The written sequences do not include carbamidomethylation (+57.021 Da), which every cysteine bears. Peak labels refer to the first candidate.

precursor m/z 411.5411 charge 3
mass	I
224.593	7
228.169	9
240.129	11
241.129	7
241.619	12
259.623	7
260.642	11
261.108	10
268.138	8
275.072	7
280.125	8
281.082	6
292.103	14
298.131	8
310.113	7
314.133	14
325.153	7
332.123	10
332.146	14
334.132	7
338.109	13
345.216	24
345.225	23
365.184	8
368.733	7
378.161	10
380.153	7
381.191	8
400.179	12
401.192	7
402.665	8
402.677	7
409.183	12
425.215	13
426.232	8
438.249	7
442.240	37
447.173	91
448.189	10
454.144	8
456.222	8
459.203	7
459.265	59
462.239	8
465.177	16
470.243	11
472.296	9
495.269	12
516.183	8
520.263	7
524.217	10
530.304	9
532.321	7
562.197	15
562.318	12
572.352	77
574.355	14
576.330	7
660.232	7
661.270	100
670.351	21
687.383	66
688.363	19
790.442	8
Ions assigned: {"310.113": "int. GHD", "314.133": "b3-H2O", "332.146": "b3", "345.225": "y3", "409.183": "int. GHDV", "442.240": "y4-NH3", "447.173": "b4", "459.265": "y4", "572.352": "y5", "661.270": "b6", "670.351": "y6-NH3", "687.383": "y6"}
Sequence: HGHDVDLNGLR
Conf.: very high
Competing matches: none
Mods: none
Calculated monoisotopic mass: 1231.6058 Da
Bond coverage: 6 of 10
Protein match: Type I secretion protein CdzA, transmembrane ATPase/peptidase (cdzA, A0A0H3C646)
Protein positions: 51-61
Precursor neutral mass: 1231.601 Da
Peptide ends: one end was not made by the enzyme
Order taken from the database: H1-H3, G9-R11

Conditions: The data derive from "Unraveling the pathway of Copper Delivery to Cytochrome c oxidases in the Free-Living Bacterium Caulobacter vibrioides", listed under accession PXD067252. In terms of species, the sample is from Caulobacter vibrioides NA1000. Sample conditions: strain: NA1000; material: whole cells. The sample was digested using trypsin. Acquisition instrument: timsTOF Pro.